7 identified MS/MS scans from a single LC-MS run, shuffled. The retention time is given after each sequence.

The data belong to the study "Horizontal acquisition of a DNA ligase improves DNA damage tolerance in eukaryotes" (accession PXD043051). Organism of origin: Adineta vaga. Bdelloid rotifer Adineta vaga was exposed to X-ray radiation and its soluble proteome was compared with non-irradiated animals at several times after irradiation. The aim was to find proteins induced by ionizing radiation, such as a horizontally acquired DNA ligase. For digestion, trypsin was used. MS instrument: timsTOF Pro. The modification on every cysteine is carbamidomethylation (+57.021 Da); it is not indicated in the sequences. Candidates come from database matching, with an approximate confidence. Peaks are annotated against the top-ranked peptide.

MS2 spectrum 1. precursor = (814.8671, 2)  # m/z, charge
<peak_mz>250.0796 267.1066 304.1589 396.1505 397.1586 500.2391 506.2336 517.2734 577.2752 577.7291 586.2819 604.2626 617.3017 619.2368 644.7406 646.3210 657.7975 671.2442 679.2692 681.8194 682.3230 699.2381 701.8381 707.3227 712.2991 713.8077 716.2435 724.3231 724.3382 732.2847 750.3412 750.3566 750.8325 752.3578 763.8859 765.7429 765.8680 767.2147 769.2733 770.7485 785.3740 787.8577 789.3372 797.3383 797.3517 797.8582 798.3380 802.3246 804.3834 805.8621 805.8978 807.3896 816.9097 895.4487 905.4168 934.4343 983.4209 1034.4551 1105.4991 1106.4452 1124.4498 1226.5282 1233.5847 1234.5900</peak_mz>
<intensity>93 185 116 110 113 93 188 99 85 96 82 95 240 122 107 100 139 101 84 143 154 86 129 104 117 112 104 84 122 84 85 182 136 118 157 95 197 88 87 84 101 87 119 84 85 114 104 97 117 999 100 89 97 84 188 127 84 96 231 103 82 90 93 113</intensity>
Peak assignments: 304.1589 is y2, 517.2734 is y4, 646.3210 is y5, 905.4168 is y7, 1034.4551 is y8, 1105.4991 is y9, 1233.5847 is y10, 617.3017 is y10++, 681.8194 is y11++, 750.3566 is y12++, 267.1066 is b2, 396.1505 is b3, 724.3231 is b6, 983.4209 is b8, 1226.5282 is b10, 500.2391 is y4-NH3, 506.2336 is b4-H2O, 577.2752 is b5-H2O, 805.8621 is precursor-H2O++, 682.3230 is y11++ 13C, 1234.5900 is y10 13C
Sequence: EHEKAEQMENVER (99%)
Eluted at 8.1 min

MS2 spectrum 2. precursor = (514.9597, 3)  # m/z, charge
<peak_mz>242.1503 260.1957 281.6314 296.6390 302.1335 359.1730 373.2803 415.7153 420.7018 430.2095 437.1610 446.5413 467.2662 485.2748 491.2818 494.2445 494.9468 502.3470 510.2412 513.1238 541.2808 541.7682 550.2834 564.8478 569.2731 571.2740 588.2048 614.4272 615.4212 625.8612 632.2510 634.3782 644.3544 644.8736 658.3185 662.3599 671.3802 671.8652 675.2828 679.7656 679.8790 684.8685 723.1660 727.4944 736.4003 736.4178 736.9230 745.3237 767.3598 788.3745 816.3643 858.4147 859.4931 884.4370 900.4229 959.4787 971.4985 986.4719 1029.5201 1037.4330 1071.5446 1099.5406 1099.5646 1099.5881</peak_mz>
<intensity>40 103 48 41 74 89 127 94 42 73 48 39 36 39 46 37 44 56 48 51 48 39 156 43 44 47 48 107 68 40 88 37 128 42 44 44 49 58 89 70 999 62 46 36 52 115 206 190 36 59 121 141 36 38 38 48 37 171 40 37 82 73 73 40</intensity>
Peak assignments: 260.1957 is y2, 373.2803 is y3, 614.4272 is y5, 727.4944 is y6, 644.3544 is y10++, 679.8790 is y11++, 736.4178 is y12++, 491.2818 is y12+++, 816.3643 is b7, 788.3745 is a7
Sequence: ALACRDEILQLIK (99%)
Eluted at 60.8 min

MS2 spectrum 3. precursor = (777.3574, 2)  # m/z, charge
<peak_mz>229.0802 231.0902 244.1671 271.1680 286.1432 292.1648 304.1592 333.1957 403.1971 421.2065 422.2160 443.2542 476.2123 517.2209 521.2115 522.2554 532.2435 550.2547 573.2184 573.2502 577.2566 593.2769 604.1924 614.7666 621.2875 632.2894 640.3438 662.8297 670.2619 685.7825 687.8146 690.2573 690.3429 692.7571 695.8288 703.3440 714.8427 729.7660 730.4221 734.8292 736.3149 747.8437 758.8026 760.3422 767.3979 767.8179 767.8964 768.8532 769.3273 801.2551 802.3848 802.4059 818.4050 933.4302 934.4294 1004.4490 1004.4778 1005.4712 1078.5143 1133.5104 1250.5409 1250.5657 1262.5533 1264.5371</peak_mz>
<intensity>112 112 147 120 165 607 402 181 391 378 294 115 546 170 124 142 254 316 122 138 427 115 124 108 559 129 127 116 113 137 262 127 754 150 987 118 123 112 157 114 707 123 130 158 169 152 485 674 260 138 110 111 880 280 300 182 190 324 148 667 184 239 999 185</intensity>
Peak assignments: 304.1592 is y2, 476.2123 is y4, 577.2566 is y5, 690.3429 is y6, 818.4050 is y7, 933.4302 is y8, 1004.4778 is y9, 1133.5104 is y10, 1262.5533 is y11, 695.8288 is y12++, 292.1648 is b2, 421.2065 is b3, 550.2547 is b4, 621.2875 is b5, 736.3149 is b6, 1078.5143 is b9, 1250.5657 is b11, 403.1971 is b3-H2O, 532.2435 is b4-H2O, 522.2554 is a4, 768.8532 is precursor-NH3++, 934.4294 is y8 13C
Sequence: YKEEADQLTGDER (99%)
Eluted at 18.9 min

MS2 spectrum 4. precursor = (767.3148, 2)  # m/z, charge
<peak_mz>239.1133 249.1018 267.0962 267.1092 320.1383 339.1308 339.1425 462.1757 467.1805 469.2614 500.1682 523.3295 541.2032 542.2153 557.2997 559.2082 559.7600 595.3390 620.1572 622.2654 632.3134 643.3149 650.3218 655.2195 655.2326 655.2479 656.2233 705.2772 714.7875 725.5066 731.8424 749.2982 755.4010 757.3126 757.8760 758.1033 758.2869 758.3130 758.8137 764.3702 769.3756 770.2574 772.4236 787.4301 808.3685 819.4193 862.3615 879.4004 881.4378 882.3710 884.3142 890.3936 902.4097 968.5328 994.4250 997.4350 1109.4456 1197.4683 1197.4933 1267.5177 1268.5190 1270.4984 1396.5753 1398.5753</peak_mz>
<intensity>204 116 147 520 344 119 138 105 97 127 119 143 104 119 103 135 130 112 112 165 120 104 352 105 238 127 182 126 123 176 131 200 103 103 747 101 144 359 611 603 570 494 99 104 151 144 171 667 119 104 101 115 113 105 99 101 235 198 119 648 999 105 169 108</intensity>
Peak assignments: 650.3218 is y5, 764.3702 is y6, 879.4004 is y7, 994.4250 is y8, 1109.4456 is y9, 1267.5177 is y11, 1396.5753 is y12, 267.1092 is b2, 655.2326 is b6, 770.2574 is b7, 884.3142 is b8, 632.3134 is y5-H2O, 862.3615 is y7-NH3, 249.1018 is b2-H2O, 320.1383 is b3-H2O, 239.1133 is a2, 758.3130 is precursor-H2O++, 758.8137 is precursor-NH3++, 1268.5190 is y11 13C
Sequence: HEASDDDNYSQPR (99%)
Eluted at 5.0 min

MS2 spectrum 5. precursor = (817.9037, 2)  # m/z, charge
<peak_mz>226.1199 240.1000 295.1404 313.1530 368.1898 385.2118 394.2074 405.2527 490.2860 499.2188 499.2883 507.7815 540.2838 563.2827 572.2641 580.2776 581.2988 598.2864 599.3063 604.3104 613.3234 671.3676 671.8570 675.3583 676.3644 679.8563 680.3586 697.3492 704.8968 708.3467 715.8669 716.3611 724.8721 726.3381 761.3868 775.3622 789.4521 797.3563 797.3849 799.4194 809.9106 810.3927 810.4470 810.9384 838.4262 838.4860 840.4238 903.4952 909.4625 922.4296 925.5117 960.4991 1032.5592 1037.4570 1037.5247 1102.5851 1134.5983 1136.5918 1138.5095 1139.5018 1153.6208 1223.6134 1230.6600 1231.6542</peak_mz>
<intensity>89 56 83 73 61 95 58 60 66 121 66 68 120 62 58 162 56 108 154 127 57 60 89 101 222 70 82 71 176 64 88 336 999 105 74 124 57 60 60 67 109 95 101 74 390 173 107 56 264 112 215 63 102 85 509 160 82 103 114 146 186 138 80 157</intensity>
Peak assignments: 675.3583 is y5, 838.4262 is y6, 909.4625 is y7, 1037.5247 is y8, 1136.5918 is y9, 1223.6134 is y10, 724.8721 is y12++, 499.2188 is b5, 598.2864 is b6, 726.3381 is b7, 797.3849 is b8, 715.8669 is y12-H2O++, 716.3611 is y12-NH3++, 580.2776 is b6-H2O, 226.1199 is int PQ, 295.1404 is int PQS-H2O, 313.1530 is int PQS
Sequence: ADPQSVQAYICNLR (99%)
Eluted at 61.2 min

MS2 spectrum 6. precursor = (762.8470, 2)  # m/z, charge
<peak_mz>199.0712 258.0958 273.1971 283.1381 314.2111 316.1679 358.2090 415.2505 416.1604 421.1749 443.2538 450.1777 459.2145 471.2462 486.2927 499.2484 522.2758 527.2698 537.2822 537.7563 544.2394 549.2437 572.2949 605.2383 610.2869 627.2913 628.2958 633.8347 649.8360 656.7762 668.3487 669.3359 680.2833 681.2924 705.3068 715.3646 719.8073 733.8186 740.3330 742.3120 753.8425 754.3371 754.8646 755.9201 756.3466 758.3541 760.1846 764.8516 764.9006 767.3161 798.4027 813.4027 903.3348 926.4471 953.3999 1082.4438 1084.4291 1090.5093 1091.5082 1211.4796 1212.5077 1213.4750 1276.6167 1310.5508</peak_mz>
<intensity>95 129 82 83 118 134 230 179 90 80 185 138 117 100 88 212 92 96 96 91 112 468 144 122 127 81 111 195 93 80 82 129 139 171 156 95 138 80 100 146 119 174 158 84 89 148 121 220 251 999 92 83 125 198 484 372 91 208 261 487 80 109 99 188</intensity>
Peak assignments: 450.1777 is y3, 549.2437 is y4, 680.2833 is y5, 767.3161 is y6, 953.3999 is y7, 1082.4438 is y8, 1211.4796 is y9, 1310.5508 is y10, 314.2111 is b3, 443.2538 is b4, 572.2949 is b5, 753.8425 is precursor-H2O++, 754.3371 is precursor-NH3++, 471.2462 is int LVEE, 544.2394 is int VEEW
Sequence: TLVEEWSMVCDR (99%)
Eluted at 63.1 min

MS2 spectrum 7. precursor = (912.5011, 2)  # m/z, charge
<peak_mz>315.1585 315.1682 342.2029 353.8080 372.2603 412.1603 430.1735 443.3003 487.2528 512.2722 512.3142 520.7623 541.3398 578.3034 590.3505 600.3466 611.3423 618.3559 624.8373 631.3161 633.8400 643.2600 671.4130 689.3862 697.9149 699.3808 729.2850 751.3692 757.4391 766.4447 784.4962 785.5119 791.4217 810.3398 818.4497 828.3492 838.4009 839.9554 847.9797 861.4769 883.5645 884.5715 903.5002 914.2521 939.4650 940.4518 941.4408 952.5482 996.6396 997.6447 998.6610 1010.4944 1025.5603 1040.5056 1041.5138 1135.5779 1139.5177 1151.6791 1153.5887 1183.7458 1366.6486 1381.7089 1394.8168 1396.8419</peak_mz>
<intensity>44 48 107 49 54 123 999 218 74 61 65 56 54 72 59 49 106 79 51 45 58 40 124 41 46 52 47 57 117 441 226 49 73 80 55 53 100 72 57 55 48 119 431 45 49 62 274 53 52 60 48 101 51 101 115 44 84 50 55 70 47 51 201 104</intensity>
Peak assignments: 372.2603 is y3, 443.3003 is y4, 671.4130 is y6, 784.4962 is y7, 883.5645 is y8, 996.6396 is y9, 1394.8168 is y13, 697.9149 is y13++, 766.4447 is y14++, 847.9797 is y15++, 430.1735 is b3, 729.2850 is b6, 828.3492 is b7, 941.4408 is b8, 1040.5056 is b9, 520.7623 is b9++, 1153.5887 is b10, 633.8400 is b11++, 1381.7089 is b12, 757.4391 is y14-H2O++, 412.1603 is b3-H2O, 810.3398 is b7-H2O, 1135.5779 is b10-H2O, 624.8373 is b11-H2O++, 903.5002 is precursor-H2O++, 315.1682 is int DAK, 342.2029 is int IID, 512.2722 is int PDSVL, 611.3423 is int PDSVLV, 997.6447 is y9 13C, 1041.5138 is b9 13C
Sequence: EYHPDSVLVIIDAKPK (99%)
Eluted at 55.0 min